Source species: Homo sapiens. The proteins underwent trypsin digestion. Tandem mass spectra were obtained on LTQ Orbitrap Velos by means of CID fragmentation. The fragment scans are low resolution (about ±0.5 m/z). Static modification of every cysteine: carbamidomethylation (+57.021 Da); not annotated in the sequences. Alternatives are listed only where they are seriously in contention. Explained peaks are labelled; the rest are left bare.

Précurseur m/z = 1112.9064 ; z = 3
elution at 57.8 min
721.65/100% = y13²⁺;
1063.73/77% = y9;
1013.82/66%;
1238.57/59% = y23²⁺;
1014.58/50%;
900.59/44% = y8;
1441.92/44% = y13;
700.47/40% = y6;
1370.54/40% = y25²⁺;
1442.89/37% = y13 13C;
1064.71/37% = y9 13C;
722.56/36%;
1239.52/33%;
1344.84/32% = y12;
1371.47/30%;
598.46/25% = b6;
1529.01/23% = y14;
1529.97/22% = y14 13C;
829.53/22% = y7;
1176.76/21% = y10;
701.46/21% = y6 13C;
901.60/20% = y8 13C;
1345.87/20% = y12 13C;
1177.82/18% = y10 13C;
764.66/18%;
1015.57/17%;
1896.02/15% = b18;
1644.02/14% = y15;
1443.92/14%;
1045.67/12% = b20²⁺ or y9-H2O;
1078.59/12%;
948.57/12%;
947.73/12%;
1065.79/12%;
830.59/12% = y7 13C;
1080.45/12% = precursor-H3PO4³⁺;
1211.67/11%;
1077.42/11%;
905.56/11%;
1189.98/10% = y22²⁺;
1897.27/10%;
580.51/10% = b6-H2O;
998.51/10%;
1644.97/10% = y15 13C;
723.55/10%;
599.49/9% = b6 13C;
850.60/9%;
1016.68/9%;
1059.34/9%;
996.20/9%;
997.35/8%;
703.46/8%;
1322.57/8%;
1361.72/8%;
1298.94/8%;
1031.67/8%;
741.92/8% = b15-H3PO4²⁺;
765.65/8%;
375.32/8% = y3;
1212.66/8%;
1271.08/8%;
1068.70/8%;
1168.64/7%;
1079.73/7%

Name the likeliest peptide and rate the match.
- VAEGKLPS(ph)PPGPQELLDSPPALYAEPLDSLR (probable, 90%)

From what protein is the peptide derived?
Docking protein 1 (DOK1, Q99704), residues 274 to 304.

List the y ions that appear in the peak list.
y3, y6, y7, y8, y9, y10, y12, y13, y14, y15, y22, y23 and y25.

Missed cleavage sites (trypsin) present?
The count is 1, after K5.